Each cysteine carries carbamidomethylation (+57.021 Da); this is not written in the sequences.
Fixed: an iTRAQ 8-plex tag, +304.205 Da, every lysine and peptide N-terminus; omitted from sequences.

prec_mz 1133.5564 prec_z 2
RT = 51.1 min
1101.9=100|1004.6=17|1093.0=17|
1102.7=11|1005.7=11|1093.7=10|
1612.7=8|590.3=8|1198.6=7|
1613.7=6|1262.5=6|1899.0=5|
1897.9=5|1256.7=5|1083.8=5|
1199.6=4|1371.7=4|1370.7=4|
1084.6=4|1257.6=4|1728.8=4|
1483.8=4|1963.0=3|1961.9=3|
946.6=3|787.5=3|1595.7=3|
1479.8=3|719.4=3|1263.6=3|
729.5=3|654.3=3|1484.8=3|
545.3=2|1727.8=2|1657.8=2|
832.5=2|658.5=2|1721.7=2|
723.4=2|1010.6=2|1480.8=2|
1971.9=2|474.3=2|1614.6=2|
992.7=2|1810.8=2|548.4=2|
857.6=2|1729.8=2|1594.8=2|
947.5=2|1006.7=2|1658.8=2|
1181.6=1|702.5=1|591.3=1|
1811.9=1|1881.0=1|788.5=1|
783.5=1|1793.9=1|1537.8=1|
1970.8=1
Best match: SM(+15.99)DELNHDFQALALEGR (very high, 99%)
Theoretical neutral mass: 2265.1003 Da; Precursor mass error: -0.9 ppm
Peak annotations:
1004.6  y9
1005.7  y9 13C
1612.7  y14
1613.7  y14 13C
1262.5  b8
1256.7  y11
1371.7  y12 13C
1370.7  y12
1257.6  y11 13C
1483.8  y13
1595.7  y14-NH3
1263.6  b8 13C
729.5  y7
654.3  b3
1484.8  y13 13C
545.3  y5
1727.8  y15
658.5  y6
474.3  y4
1594.8  y14-H2O

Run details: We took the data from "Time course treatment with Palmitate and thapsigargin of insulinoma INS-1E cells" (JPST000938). The sample is from Rattus rattus. Sample conditions: material: INS-1E insulinoma cells; strain: INS-1E. The proteins had been digested by trypsin. Spectra from LTQ Orbitrap Velos, fragmentation method CID. The fragment scans are low resolution (about ±0.5 m/z).